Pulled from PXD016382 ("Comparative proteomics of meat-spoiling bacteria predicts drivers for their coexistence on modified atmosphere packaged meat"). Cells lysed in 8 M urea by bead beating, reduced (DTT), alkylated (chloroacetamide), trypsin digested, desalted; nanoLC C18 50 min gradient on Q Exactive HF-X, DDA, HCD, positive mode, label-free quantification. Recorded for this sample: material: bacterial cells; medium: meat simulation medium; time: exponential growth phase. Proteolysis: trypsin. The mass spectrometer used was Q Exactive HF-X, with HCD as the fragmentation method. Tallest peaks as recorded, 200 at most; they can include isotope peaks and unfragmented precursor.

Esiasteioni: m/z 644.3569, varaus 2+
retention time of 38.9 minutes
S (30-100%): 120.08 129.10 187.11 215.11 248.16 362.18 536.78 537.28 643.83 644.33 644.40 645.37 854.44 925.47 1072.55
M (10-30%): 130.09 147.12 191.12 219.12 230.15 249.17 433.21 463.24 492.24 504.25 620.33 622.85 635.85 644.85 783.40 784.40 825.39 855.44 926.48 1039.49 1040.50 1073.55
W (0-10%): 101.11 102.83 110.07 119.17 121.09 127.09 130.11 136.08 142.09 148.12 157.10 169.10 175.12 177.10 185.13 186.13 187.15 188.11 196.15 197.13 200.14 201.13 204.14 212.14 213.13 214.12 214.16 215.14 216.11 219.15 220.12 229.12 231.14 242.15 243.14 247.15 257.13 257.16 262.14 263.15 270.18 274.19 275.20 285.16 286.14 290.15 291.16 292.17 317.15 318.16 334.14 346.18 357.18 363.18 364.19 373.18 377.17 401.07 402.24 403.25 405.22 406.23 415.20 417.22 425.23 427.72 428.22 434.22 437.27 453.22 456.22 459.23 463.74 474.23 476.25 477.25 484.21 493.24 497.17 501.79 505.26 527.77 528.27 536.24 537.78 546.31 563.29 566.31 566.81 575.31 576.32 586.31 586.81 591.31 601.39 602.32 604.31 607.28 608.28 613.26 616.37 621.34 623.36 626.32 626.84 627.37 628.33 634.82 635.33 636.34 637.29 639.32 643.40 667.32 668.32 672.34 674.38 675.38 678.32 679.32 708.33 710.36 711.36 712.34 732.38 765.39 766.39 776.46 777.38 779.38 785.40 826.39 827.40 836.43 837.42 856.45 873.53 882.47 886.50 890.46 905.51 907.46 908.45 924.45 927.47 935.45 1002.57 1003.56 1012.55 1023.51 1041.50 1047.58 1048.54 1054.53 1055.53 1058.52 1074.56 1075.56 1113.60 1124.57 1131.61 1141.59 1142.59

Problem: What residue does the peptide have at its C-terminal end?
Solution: Lysine [K].

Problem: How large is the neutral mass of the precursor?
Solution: 1286.699 Da [(m/z − 1.00728) × 2].

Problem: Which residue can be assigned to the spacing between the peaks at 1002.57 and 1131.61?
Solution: Here the gap is 129.04, a match for glutamate (E) with its residue mass of 129.04.

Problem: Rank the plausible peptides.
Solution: (carb)-IEETRPLSATK
Confidence: 90%

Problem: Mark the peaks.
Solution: 101.11 is Imm-K | 129.10 is a1 | 130.09 is y1-NH3 | 130.11 is a1 isotope | 147.12 is y1 | 148.12 is y1 isotope | 157.10 is b1 | 230.15 is y2-H2O | 231.14 is y2-NH3 | 248.16 is y2 | 249.17 is y2 isotope | 286.14 is b2 | 406.23 is y4 | 437.27 is y8++ | 476.25 is b8-H2O++ | 501.79 is y9++ | 566.31 is y10++ | 566.81 is y10++ isotope | 616.37 is y6 | 635.85 is precursor-NH3++ | 636.34 is precursor-NH3++ isotope | 672.34 is b5 | 873.53 is y8 | 882.47 is b7 | 1002.57 is y9 | 1023.51 is b9-NH3 | 1113.60 is y10-H2O | 1124.57 is b10-NH3 | 1131.61 is y10 | 1141.59 is b10 | 1142.59 is b10 isotope

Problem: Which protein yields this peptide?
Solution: Small ribosomal subunit protein uS17 (rpsQ, A0A1D2KD04, Brochothrix thermosphacta), residues 63 to 73.